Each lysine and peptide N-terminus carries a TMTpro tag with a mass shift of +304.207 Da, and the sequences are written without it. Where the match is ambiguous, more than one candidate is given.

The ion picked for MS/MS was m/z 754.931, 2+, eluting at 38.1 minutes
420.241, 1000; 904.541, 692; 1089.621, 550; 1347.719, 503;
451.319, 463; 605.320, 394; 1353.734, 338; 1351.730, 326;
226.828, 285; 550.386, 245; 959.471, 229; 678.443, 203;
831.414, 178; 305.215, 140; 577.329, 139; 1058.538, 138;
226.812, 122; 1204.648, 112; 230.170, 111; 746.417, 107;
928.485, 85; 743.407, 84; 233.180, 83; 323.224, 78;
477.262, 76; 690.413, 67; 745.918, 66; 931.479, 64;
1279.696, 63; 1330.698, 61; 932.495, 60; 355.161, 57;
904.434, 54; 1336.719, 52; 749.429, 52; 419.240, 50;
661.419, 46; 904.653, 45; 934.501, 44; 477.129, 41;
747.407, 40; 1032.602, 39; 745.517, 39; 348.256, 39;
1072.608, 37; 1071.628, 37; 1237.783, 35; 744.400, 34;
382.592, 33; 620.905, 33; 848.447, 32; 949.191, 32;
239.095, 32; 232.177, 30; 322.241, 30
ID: N(+0.98)GQPEQVK - 99%
PTMs: deamidation on N1 | Formula: C53[13C]14H111N13[15N]4O21 | Calculated monoisotopic mass: 1507.8492 Da | Intensity explained: 60% | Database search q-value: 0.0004 | Protein's organism: Bdellovibrio bacteriovorus
Fragment ions: whole tag at 305.215, internal QPE at 355.161, b1+ at 420.241, y1+ at 451.319, b2+ at 477.262, y2+ at 550.386, a3+ at 577.329, b3+ at 605.320, y3-NH3+ at 661.419, y3+ at 678.443, precursor-H2O++ at 745.918, precursor-NH3++ at 746.417, b5+ at 831.414, y5+ at 904.541, a6+ at 931.479, b6+ at 959.471, y6+ at 1032.602, b7+ at 1058.538, y7+ at 1089.621

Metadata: Digest: trypsin. MS/MS acquired on Orbitrap Fusion Lumos.